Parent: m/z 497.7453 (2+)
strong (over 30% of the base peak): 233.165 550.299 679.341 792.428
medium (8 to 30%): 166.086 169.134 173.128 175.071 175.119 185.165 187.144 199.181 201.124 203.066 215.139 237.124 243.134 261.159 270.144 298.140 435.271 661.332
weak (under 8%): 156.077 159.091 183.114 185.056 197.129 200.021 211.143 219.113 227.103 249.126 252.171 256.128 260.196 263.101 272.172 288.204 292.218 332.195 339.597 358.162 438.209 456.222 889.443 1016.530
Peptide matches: {"DSLEDFIR": "99%"}
Molecular formula: C43H67N11O16; Mass error: -0.7 ppm; Matched intensity: 74%; Bond coverage: 6 of 7; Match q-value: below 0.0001; Neutral mass: 993.476 Da; Order taken from the database: D1-S2
Labelled peaks:
| m/z | ion |
|---|---|
| 175.119 | y1 |
| 288.204 | y2 |
| 435.271 | y3 |
| 550.299 | y4 |
| 679.341 | y5 |
| 792.428 | y6 |
| 203.066 | b2 |
| 661.332 | y5-H2O |
| 185.056 | b2-H2O |
| 298.140 | b3-H2O |
| 175.071 | a2 |
| 173.128 | SL-CO internal |
| 183.114 | SL-H2O internal |
| 201.124 | SL internal |
| 215.139 | LE-CO internal |
| 233.165 | FI-CO internal |
| 243.134 | LE internal |
| 261.159 | FI internal |
| 263.101 | DF internal |
| 358.162 | LED internal |

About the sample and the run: Species: Aquifex aeolicus. Sample conditions: strain: VF5; material: cells; medium: SME mineral medium with thiosulfate under H2/CO2; time: late exponential phase; extract: total protein extract (5% SDS), S-Trap digestion. Protein digestion was performed with trypsin. Fragmentation was carried out by HCD, with Q Exactive as the instrument.